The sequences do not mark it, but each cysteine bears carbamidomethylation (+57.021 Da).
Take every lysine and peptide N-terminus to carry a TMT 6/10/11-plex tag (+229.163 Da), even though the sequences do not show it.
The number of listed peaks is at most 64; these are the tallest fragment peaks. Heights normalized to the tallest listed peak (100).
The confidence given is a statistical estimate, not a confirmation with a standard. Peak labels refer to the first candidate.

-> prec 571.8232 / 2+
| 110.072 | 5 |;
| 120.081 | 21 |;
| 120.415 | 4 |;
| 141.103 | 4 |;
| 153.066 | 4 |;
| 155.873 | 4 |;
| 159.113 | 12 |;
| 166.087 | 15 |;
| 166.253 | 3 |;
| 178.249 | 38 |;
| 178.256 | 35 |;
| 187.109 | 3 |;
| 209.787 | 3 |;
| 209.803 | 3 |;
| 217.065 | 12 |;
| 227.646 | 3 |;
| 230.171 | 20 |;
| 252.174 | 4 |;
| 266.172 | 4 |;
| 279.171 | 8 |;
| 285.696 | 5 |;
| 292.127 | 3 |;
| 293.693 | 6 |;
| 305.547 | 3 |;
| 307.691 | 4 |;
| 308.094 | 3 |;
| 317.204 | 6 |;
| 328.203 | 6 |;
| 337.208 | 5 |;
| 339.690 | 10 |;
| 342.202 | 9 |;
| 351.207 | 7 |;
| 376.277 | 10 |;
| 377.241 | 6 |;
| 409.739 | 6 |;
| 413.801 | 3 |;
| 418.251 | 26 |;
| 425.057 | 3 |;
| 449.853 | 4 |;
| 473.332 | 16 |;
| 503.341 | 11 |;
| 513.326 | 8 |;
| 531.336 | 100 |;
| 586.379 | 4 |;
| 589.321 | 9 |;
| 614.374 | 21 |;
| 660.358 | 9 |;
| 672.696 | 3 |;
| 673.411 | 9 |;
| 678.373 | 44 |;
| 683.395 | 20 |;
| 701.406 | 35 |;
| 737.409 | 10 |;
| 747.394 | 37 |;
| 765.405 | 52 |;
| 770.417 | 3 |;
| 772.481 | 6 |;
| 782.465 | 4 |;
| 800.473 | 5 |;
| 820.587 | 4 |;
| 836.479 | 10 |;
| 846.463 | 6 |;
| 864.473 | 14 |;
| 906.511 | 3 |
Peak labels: b3 531.336, b5 765.405, b4 678.373, b5-H2O 747.394, b5-CH4SO 701.406, b2 418.251, b4-CH4SO 614.374, Imm-F 120.081, tag ion 230.171, y1 166.087, b6 864.473, int(SV-CO) 159.113, a3 503.341, a6 836.479, a5 737.409, b4-H2O 660.358, b3-H2O 513.326, y2 279.171, b1 317.204, b6-H2O 846.463, b6-CH4SO 800.473, int(SV) 187.109
Top candidate: STLM(+15.99)SVLF [near certain]
PTMs: oxidation on M4
Molecular formula: C49[13C]4H88N9[15N]O15S
Calculated monoisotopic mass: 1141.6256 Da
Error: +5.5 ppm
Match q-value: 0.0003
Protein match: ABC transporter related (Dhaf_2258, B8FSS8)
Position in protein: 45-52
Specificity: one end was not made by the enzyme
Order not shown by the fragments: none

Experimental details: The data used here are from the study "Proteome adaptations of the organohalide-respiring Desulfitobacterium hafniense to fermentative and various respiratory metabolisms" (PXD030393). The sample comes from Desulfitobacterium hafniense DCB-2. The sample: strain: DCB-2; material: cells; extract: OFF-Gel peptide fraction; fraction: 05. Enzymatic digestion was performed using trypsin. Acquisition details: instrument Orbitrap Fusion Lumos, fragmentation HCD.